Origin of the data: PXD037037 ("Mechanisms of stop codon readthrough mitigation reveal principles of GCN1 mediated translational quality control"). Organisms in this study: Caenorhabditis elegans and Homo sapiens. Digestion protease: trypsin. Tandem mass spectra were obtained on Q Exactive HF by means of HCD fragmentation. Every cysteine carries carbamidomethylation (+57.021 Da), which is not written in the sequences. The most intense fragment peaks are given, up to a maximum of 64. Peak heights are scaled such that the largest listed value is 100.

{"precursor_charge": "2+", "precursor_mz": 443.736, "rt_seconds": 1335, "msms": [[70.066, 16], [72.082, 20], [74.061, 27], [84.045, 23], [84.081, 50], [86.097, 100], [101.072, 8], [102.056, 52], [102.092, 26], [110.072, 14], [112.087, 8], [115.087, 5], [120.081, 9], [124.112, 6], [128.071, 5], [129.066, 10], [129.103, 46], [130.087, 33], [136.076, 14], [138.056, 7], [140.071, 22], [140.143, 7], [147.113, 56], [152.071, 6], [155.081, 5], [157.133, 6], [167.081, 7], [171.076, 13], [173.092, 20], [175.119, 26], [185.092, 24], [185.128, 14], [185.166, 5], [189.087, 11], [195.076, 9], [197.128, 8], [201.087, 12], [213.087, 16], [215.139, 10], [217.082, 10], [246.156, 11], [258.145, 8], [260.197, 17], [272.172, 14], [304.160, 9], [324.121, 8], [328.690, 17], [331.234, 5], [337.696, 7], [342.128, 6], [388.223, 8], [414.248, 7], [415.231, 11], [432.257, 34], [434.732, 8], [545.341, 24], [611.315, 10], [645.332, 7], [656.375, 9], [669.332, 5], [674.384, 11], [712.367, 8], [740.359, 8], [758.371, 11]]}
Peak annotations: 147.113 = y1+ +K, 432.257 = y3+ +RE, 545.341 = y4+ +I, 674.384 = y5+ +E, 337.696 = y5++, 388.223 = y6++ +T, 213.087 = b2+ +(pyro)-QT, 342.128 = b3+ +E, 611.315 = b5+ +IR, 740.359 = b6+ +E, 129.103 = y1-H2O+, 130.087 = y1-NH3+, 258.145 = y2-H2O+, 414.248 = y3-H2O+, 415.231 = y3-NH3+, 656.375 = y5-H2O+, 328.690 = y5-H2O++, 195.076 = b2-H2O+, 324.121 = b3-H2O+, 84.045 = a1+, 185.092 = a2+, 712.367 = a6+, 434.732 = prec-H2O++, 74.061 = imm(T), 84.081 = imm(K-NH3), 86.097 = imm(L/I), 101.072 = imm(Q), 102.056 = imm(E), 112.087 = imm(R-NH3)
Call: (pyro)-QTEIREK
Estimated confidence: high, 99%
Formula: C37H63N11O14
Calculated mass: 885.4556 Da
Explained intensity: 62%
Cleavages seen: 6 of 6
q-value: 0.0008
Stretches of unproven order: none